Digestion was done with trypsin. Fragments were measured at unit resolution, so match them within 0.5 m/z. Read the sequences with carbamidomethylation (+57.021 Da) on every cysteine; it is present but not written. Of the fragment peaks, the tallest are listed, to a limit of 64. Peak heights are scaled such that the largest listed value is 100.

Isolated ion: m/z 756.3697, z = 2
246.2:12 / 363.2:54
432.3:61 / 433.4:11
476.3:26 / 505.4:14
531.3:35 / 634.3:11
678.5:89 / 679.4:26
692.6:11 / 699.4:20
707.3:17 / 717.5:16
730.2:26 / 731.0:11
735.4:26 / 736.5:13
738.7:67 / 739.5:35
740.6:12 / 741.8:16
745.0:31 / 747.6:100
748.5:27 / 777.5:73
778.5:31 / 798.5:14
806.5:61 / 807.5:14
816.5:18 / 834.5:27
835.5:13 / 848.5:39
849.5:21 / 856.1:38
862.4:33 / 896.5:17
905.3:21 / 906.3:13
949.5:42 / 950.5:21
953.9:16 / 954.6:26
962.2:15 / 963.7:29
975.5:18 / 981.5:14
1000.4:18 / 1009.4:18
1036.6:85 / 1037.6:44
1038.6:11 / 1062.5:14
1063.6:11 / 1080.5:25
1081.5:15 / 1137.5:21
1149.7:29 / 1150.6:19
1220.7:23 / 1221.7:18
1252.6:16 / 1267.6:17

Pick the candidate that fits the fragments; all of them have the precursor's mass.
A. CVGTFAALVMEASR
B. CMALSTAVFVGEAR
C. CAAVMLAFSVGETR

Answer: B, CMALSTAVFVGEAR.

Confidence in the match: very high, 99%
Peak annotations: y2 246.2, b3 363.2, y4 432.3, y4 isotope 433.4, b4 476.3, y5 531.3, y6 678.5, y6 isotope 679.4, a7 707.3, b7 735.4, b7 isotope 736.5, p-H2O++ 747.6, y7 777.5, y7 isotope 778.5, b8-H2O 816.5, b8 834.5, b8 isotope 835.5, y8 848.5, y8 isotope 849.5, y9 949.5, y9 isotope 950.5, b9 981.5, y10 1036.6, y10 isotope 1037.6, b10-H2O 1062.5, b10-H2O isotope 1063.6, b10 1080.5, b10 isotope 1081.5, b11 1137.5, y11 1149.7, y11 isotope 1150.6, y12 1220.7, y12 isotope 1221.7